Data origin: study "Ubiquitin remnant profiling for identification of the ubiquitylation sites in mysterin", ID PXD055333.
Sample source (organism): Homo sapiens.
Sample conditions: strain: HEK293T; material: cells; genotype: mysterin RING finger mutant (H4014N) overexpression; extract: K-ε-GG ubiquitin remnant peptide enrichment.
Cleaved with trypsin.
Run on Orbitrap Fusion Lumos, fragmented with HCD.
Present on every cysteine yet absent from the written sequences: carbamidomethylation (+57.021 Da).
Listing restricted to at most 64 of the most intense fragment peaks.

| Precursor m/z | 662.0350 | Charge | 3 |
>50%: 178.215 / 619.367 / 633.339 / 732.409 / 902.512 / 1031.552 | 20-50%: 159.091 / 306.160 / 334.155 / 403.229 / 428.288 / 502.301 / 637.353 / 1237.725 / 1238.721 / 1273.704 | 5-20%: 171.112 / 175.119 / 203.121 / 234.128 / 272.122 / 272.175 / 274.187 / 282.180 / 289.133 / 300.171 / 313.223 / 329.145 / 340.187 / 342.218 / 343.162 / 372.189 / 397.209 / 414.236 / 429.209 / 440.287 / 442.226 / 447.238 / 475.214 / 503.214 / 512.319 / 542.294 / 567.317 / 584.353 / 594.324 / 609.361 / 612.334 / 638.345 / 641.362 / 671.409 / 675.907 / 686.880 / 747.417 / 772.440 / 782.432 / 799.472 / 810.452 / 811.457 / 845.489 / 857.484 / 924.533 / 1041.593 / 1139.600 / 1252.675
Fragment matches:
ion	m/z
y1 +R	175.12
y2 +V	274.19
y3 +E	403.23
y4 +V	502.30
y5 +M	633.34
y6 +V	732.41
y7 +L	845.49
y8 +G	902.51
y9 +E	1031.55
y10 +K[GG]	1273.70
y10 2+	637.35
y11 2+ +V	686.88
b3 +GDV	272.12
b4 +G	329.15
b5 +L	442.23
b7 +GL	612.33
b11	1139.60
b12 +L	1252.68
b7-H2O	594.32
b15-H2O 2+	782.43
a5	414.24
internal GL	171.11
internal K[GG]E	372.19
internal K[GG]EG	429.21
internal GLVK[GG]	512.32
internal K[GG]EGL	542.29
Shortlist:
1) GDVGLGLVK[GG]EGLVMVEVR	99%
Mods: a diglycine remnant of ubiquitin on K9 | Elemental formula: C86H150N24O27S | Error: +0.4 ppm | Intensity explained: 49% | Cleavages seen: 14 of 17 | From protein: Staphylococcal nuclease domain-containing protein 1 (SND1, Q7KZF4) | Measured neutral mass: 1983.083 Da | Stretches of unproven order: G1-V3, G6-L7